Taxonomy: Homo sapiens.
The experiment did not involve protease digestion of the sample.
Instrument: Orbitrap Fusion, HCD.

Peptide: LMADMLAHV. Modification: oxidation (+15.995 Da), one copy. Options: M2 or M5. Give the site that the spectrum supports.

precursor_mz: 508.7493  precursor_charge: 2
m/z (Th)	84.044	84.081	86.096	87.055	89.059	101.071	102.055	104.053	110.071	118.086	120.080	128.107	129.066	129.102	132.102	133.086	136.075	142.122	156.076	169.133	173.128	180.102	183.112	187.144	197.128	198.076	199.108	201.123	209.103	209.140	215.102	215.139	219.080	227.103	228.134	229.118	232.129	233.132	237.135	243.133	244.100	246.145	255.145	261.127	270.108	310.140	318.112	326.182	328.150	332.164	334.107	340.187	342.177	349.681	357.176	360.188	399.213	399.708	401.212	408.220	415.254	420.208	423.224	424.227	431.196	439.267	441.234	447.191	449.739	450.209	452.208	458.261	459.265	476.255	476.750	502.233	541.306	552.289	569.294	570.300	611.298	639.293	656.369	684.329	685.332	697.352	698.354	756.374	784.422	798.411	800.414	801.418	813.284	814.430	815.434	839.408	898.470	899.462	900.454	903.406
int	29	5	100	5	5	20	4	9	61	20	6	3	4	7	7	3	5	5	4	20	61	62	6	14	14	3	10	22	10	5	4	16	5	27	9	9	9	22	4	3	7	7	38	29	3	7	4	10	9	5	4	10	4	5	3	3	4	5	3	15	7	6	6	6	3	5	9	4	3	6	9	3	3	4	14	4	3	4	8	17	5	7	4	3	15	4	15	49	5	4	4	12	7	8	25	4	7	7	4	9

The modification is on M2: LM[Oxidation]ADMLAHV. A fit to b2 at 261.127, y6 at 685.332 and y7 at 756.374 is obtained with M2 and not with M5.

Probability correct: 0.99
Peak assignments:
y1 +V: 118.09
y2 +H: 255.15
y3 +A: 326.18
y4 +L: 439.27
y6 +DM: 685.33
y7 +A: 756.37
y8 +M[Oxidation]: 903.41
y8^2+: 452.21
b2 +LM[Oxidation]: 261.13
b3 +A: 332.16
b4 +D: 447.19
b8^2+: 450.21
y2-H2O: 237.14
y8-CH4SO: 839.41
y8-CH4SO^2+: 420.21
b2-CH4SO: 197.13
b7-CH4SO: 698.35
a2: 233.13
precursor-CH4SO^2+: 476.75
internal-ADM: 318.11
internal-M[Oxidation]AD: 334.11
internal-ADML: 431.20
L/I immonium: 86.10
M immonium: 104.05
H immonium: 110.07